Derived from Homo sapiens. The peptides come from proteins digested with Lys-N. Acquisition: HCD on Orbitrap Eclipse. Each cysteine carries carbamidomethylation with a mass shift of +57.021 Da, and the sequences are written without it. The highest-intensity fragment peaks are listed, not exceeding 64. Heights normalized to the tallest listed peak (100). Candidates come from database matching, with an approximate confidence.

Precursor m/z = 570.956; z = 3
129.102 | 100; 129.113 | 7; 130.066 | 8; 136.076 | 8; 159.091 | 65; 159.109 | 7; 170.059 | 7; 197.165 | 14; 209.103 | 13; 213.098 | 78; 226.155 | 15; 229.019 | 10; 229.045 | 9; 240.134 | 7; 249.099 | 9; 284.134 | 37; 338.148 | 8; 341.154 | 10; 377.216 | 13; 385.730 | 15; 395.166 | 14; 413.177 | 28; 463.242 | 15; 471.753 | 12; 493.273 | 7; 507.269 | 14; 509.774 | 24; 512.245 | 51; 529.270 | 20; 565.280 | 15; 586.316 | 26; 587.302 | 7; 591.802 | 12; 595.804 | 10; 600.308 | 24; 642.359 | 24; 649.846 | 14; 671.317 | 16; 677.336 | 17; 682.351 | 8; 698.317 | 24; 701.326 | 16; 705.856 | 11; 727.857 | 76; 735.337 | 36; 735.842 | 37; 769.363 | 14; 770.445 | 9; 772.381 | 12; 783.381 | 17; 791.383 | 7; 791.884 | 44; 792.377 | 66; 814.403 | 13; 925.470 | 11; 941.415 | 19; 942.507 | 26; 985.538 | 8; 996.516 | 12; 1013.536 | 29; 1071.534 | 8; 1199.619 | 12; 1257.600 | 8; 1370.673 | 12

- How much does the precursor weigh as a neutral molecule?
  Multiplying (m/z − 1.00728) by 3 gives a neutral mass of 1709.846 Da.

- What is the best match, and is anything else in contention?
  KIVRASN[Deamidated]GDAWVEAHG
Reliability: good

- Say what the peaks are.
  {"imm. R": 129.113, "imm. W": 159.091, "int AH": 209.103, "y2": 213.098, "y3": 284.134, "int EAH": 338.148, "b7-NH3++": 377.216, "b7++": 385.730, "y4-H2O": 395.166, "y4": 413.177, "b9-NH3++": 463.242, "b9++": 471.753, "b10++": 507.269, "y5": 512.245, "parent-NH3+++": 565.280, "b11-NH3++": 591.802, "b11++": 600.308, "b12++": 649.846, "y6": 698.317, "b13-NH3++": 705.856, "y14++": 735.337, "y14++ isotope": 735.842, "y7": 769.363, "b7": 770.445, "y15-NH3++": 783.381, "y15++": 791.884, "b9-NH3": 925.470, "y9": 941.415, "b9": 942.507, "a10": 985.538, "b10-NH3": 996.516, "b10": 1013.536, "b11": 1199.619}